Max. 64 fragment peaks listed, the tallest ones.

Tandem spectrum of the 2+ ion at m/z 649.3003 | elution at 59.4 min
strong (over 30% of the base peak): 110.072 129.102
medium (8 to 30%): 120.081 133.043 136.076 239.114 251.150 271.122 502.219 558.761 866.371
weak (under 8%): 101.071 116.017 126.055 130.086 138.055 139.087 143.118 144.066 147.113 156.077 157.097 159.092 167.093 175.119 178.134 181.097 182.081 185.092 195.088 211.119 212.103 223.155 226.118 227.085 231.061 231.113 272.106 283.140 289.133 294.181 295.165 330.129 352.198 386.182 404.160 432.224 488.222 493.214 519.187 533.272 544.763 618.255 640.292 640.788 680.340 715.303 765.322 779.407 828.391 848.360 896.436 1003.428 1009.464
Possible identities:
1. C[+57.0215]KDDVFTHLY [very high]
Mods: carbamidomethylation on C1
Molecular formula: C58H84N14O18S
Theoretical neutral mass: 1296.5809 Da
Precursor mass error: +4.0 ppm
Explained intensity: 70%
Bonds covered: 8 of 9
Protein match: Calreticulin (bma-crt-1, A0A0J9XSV8)
Precursor neutral mass: 1296.586 Da
Termini: one end was not made by the enzyme
Order not shown by the fragments: C1-K2
Peak annotations: {"immonium H": 110.072, "immonium F": 120.081, "b8^2": 502.219, "b9^2": 558.761, "a1": 133.043, "b2-H2O": 271.122, "int. HL": 251.150, "b7": 866.371, "immonium Y": 136.076, "int. TH": 239.114, "int. HL-CO": 223.155, "b2-NH3": 272.106, "y8": 1009.464, "y3": 432.224, "precursor-NH3^2": 640.788, "y2": 295.165, "int. DDV": 330.129, "b3": 404.160, "b8-H2O^2": 493.214, "b7-H2O": 848.360, "b2": 289.133, "b4": 519.187, "b5": 618.255, "b8": 1003.428, "y1": 182.081, "int. FTH": 386.182, "precursor-H2O^2": 640.292, "int. TH-CO": 211.119, "int. THL": 352.198, "int. DD": 231.061, "y5": 680.340, "y4": 533.272, "b6": 765.322, "y6": 779.407}

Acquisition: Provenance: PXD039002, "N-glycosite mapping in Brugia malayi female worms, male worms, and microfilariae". The material is from Brugia malayi. Conditions of this sample: material: microfilariae; time: microfilariae; treatment: PNGase F deglycosylation in 18O water; extract: total tryptic peptides (no enrichment). Protease for the digest: trypsin. Fragmentation by HCD; spectra measured on Q Exactive.